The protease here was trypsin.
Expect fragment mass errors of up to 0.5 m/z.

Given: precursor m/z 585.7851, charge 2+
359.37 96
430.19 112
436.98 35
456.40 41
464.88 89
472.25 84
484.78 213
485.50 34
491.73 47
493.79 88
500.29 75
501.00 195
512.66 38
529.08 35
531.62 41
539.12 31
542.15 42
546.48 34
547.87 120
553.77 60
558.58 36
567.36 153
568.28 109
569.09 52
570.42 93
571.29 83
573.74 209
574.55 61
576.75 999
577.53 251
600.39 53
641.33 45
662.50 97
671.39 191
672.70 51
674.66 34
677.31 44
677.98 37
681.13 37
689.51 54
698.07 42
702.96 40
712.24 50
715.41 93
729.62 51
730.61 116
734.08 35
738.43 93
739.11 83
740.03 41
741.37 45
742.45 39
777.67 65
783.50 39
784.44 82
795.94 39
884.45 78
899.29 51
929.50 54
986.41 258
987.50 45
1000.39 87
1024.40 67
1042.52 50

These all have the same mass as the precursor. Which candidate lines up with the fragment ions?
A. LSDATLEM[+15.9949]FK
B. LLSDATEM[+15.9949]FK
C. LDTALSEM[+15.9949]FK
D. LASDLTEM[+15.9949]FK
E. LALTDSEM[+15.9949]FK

(D)
Matched b and y ion counts: 6 for A, 8 for B, 4 for C, 10 for D and 7 for E.

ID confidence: 90%
Peak labels: p-H2O++ at 576.75 | y8+ at 986.41 | y5+ at 671.39 | b7+ at 730.61 | a4+ at 359.37 | y4+ at 570.42 | y8++ at 493.79 | y6+ at 784.44 | b5+ at 500.29 | b9+ at 1024.40 | y8+ iso1 at 987.50